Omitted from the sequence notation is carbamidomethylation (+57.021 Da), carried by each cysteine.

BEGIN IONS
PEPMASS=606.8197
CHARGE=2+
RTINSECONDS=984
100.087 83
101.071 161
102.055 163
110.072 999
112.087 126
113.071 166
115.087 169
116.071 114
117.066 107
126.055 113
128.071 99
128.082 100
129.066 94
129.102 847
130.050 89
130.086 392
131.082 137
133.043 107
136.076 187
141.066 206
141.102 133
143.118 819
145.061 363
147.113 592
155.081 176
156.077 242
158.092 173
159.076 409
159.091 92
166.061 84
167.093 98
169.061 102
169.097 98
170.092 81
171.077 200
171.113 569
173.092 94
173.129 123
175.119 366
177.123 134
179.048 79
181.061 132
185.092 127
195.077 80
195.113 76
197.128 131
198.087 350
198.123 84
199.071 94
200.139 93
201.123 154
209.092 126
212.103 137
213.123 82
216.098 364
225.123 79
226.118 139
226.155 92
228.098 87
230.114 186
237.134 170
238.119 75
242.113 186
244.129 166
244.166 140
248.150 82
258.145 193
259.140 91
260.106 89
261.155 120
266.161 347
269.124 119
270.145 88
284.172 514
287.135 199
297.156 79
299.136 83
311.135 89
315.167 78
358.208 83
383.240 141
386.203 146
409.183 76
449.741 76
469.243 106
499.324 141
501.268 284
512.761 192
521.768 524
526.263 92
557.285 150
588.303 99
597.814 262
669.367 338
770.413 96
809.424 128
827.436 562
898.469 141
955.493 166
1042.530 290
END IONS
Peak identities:
ion	m/z
y1 +K	147.113
y2 +H	284.172
y3 +V	383.240
y6 +GTQ	669.367
y7 +T	770.413
y8 +G	827.436
y9 +A	898.469
y9++	449.741
y10 +G	955.493
y11 +S	1042.530
y11++	521.768
y12++ +A	557.285
b2 +VA	171.113
b3 +S	258.145
b4 +G	315.167
b5 +A	386.203
y1-H2O	129.102
y1-NH3	130.086
y2-H2O	266.161
y8-H2O	809.424
y10-H2O++	469.243
y11-H2O++	512.761
b4-H2O	297.156
b7-H2O	526.263
a2	143.118
a5	358.208
p-H2O++	597.814
internal SG-CO	117.066
internal GA	129.066
internal AS-CO	131.082
internal AS-H2O	141.066
internal SG	145.061
internal AS	159.076
internal ASG-H2O	198.087
internal TQ-H2O	212.103
internal ASG	216.098
internal TQ	230.114
internal VH	237.134
internal GTQ-H2O	269.124
internal GTQ	287.135
immonium Q	101.071
immonium H	110.072
Candidate: VASGAGTGTQVHK (99%)
Modified residues: none; Molecular formula: C50H85N17O18; Precursor mass error: -0.8 ppm; Backbone bonds with an ion: 10 of 12; Source protein: small monomeric GTPase (Bma-ral-1, A0A7I4KLU1); Location: 83-95; Order not fixed by the main ion series: G8-Q10

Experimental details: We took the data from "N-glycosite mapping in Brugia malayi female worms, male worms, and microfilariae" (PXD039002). Species sampled: Brugia malayi. Sample details: material: microfilariae; time: microfilariae; treatment: PNGase F deglycosylation in 18O water; extract: total tryptic peptides (no enrichment). The sample was digested using trypsin. Which instrument and fragmentation? Q Exactive and HCD.